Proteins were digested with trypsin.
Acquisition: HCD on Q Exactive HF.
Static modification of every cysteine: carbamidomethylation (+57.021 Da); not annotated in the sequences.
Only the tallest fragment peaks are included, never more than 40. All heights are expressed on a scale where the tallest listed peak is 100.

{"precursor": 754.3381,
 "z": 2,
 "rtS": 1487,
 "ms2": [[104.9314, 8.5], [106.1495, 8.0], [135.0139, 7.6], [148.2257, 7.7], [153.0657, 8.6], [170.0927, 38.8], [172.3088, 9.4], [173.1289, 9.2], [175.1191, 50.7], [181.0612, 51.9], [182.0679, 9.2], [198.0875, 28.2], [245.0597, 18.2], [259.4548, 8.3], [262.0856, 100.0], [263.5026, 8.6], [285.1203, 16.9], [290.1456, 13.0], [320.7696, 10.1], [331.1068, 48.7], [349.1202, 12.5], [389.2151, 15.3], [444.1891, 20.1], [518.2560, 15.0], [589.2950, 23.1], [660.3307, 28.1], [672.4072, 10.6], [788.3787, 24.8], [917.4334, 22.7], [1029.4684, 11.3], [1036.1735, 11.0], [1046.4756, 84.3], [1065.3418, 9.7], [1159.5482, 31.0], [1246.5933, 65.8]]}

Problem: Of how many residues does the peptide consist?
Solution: It has 13 residues.

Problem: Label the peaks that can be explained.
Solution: 175.1191 y1, 198.0875 b2-CH4SO, 245.0597 b2-NH3, 262.0856 b2, 285.1203 b3-CH4SO, 290.1456 y2, 331.1068 b3-H2O, 349.1202 b3, 389.2151 y3, 444.1891 b4-H2O, 518.2560 y4, 589.2950 y5, 660.3307 y6, 917.4334 y8, 1046.4756 y9, 1246.5933 y11

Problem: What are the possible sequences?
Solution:
1) NM[+15.9949]SIEEQAAEVDR: secure, 99%

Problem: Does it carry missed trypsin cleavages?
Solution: There are none.

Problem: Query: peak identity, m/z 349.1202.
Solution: What appears at m/z 349.1202 is b3, namely the first 3 residues (NMS), charge 1+.

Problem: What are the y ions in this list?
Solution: y1, y2, y3, y4, y5, y6, y8, y9 and y11.